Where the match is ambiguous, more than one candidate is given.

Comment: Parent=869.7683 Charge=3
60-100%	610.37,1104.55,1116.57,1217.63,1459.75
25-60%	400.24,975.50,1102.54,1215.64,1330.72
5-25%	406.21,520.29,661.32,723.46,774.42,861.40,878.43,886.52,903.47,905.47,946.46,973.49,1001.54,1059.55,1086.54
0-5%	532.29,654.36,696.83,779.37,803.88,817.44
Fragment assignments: y(5) 610.37; y(6) 723.46; y(7) 886.52; y(8) 1001.54; y(9) 1116.57; y(10) 1215.64; b(10)^2+ 661.32; b(11)^2+ 696.83; b(13)^2+ 803.88; b(14)^2+ 861.40; b(18)^2+ 1104.55
Ranking:
1. [Formyl]-WVDKIYELMDAVDDYIPIPQR [0.25]
2. another sequence or form [0.75]
Neutral mass: 2606.283 Da

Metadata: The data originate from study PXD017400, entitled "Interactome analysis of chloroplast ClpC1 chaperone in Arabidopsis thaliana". Organism(s): Arabidopsis thaliana. Sample conditions: material: rosette leaf, StrepTactin affinity eluate. Proteolysis was carried out with trypsin. The instrument used was Q Exactive.